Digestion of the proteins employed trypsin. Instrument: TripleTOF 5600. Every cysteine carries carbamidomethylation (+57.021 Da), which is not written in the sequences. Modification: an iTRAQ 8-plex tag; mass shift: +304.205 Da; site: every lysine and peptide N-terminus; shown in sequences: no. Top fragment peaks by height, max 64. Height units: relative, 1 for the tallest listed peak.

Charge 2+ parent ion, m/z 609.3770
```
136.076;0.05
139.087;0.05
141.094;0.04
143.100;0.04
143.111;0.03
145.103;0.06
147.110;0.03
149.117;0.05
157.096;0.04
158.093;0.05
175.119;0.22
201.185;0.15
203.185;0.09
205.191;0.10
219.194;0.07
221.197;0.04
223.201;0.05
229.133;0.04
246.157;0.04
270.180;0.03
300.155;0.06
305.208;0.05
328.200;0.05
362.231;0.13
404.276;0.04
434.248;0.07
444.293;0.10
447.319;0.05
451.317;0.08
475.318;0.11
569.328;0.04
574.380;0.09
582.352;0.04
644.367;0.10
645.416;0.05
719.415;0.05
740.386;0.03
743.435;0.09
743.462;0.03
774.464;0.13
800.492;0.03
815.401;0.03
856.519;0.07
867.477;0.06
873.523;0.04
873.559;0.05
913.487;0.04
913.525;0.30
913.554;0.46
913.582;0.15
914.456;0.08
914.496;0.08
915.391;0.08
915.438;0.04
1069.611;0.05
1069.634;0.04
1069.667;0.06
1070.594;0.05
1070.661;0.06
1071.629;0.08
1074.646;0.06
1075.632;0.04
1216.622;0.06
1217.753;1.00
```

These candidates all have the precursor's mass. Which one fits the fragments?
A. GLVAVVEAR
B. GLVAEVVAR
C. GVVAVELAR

B, which is GLVAEVVAR.

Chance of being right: 99%
Interpreted peaks: y1-NH3 158.093, y1 175.119, y2-NH3 229.133, y2 246.157, int VVA 270.180, int VAE 300.155, tag ion 305.208, y3-NH3 328.200, b1 362.231, y4 444.293, a2 447.319, b2 475.318, b3 574.380, y6 644.367, b4 645.416, y7 743.435, b5 774.464, y8 856.519, b6 873.523